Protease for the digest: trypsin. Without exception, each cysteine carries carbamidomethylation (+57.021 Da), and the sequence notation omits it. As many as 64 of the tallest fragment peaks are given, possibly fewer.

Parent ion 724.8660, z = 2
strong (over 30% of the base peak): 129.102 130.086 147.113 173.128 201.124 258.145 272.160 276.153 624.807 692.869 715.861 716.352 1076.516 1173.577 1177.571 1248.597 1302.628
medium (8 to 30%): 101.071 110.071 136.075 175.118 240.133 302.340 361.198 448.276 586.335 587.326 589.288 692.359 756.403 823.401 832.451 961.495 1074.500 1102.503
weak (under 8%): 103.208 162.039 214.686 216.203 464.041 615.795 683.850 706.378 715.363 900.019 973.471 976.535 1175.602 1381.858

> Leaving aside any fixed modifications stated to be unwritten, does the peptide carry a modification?
Nope.

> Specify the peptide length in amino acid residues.
The peptide has 13 residues.

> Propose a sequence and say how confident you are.
SLATDETREAVEK (99%)

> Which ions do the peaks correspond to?
- 173.128: a2+
- 129.102: y1-H2O+
- 147.113: y1+
- 201.124: b2+
- 624.807: y11++
- 716.352: precursor-NH3++
- 1173.577: b11+
- 715.861: precursor-H2O++
- 1302.628: b12+
- 1248.597: y11+
- 276.153: y2+
- 258.145: y2-H2O+
- 1076.516: y9+
- 130.086: y1-NH3+
- 1177.571: y10+
- 272.160: b3+
- 1074.500: b10+
- 589.288: y10++
- 961.495: y8+
- 832.451: y7+
- 615.795: y11-H2O++

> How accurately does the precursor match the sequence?
m/z (calc) = 724.8650; error = +1.4 ppm.